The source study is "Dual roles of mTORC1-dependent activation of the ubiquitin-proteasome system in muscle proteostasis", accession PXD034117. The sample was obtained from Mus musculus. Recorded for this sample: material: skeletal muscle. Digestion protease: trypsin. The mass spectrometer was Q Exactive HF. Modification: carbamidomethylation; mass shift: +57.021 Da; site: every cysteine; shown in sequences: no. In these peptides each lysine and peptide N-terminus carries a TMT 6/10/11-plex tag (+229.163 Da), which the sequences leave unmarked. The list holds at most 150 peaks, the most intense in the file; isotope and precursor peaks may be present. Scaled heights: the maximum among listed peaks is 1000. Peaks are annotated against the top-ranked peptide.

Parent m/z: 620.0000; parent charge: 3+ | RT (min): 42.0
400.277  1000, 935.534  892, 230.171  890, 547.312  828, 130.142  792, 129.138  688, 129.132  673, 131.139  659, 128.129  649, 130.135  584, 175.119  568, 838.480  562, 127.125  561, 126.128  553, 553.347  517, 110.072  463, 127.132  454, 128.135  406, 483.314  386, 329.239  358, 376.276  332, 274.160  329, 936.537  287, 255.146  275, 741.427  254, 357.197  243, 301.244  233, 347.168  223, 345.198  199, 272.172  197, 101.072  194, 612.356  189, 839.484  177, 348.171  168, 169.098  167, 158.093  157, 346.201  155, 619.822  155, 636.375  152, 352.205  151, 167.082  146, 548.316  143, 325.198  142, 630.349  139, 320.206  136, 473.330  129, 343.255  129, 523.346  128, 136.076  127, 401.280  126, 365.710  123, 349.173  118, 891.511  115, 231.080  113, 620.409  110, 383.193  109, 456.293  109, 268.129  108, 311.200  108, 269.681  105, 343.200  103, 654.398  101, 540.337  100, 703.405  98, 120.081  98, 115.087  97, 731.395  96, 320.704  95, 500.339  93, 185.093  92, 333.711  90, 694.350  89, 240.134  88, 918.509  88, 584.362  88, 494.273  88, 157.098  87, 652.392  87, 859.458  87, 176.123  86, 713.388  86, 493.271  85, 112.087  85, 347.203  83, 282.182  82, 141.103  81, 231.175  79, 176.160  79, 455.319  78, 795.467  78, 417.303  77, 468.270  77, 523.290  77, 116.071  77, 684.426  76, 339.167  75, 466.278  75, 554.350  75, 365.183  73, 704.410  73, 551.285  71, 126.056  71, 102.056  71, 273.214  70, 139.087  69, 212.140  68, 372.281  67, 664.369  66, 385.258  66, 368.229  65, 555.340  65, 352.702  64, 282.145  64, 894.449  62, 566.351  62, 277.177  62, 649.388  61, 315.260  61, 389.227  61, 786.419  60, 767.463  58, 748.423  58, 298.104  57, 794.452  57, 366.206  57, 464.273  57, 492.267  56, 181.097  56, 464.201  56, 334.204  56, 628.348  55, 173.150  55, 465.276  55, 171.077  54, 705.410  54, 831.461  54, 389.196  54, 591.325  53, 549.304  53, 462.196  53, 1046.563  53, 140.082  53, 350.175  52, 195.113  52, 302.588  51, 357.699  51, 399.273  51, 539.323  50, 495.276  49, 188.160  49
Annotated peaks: y1 +R 175.119, y2 +P 272.172, y3 +L 385.258, y4 +A 456.293, y5 +P 553.347, y5++ 277.177, y6 +T 654.398, y7 +S 741.427, y8 +P 838.480, y9 +P 935.534, y9++ 468.270, b1 +V 329.239, b2 +A 400.277, b3 +M[+15.9949] 547.312, b4 +M[+15.9949] 694.350, y1-NH3 158.093, y2-NH3 255.146, y3-NH3 368.229, y9-NH3 918.509, y10-NH3 1046.563, y10-H2O++ 523.290, b3-CH4SO 483.314, b4-CH4SO 630.349, b5-CH4SO 731.395, b6-CH4SO 859.458, a1 301.244, a2 372.281, PA-CO internal 141.103, PS-CO internal 157.098, PS-H2O internal 167.082, PA internal 169.098, PS internal 185.093, PP internal 195.113, PPS internal 282.145, PAL internal 282.182, PPST internal 383.193, PPSTPA internal 551.285, imm(Q) 101.072, imm(R-NH3) 112.087, cleaved tag 230.171, reporter ion 126.128, reporter ion 127.125, reporter ion 127.132, reporter ion 128.129, reporter ion 128.135, reporter ion 129.132, reporter ion 129.138, reporter ion 130.135, reporter ion 130.142, reporter ion 131.139, y1 M+1 176.123, cleaved tag M+1 231.175, b2 M+1 401.280, b3 M+1 548.316, y5 M+1 554.350, y8 M+1 839.484, y9 M+1 936.537
Peptide: VAM[+15.9949]M[+15.9949]TQPPSTPALPR (99%)
Modifications: oxidation on M3 and oxidation on M4
Elemental formula: C77[13C]4H137N20[15N]O24S2
Theoretical neutral mass: 1856.9691 Da
Backbone bonds with an ion: 13 of 14
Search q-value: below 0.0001
Protein: Ryanodine receptor 1 (Ryr1, E9PZQ0)
Residues: 1397-1411
Protein's organism: Mus musculus
Residues whose order the peaks leave open: T5-Q6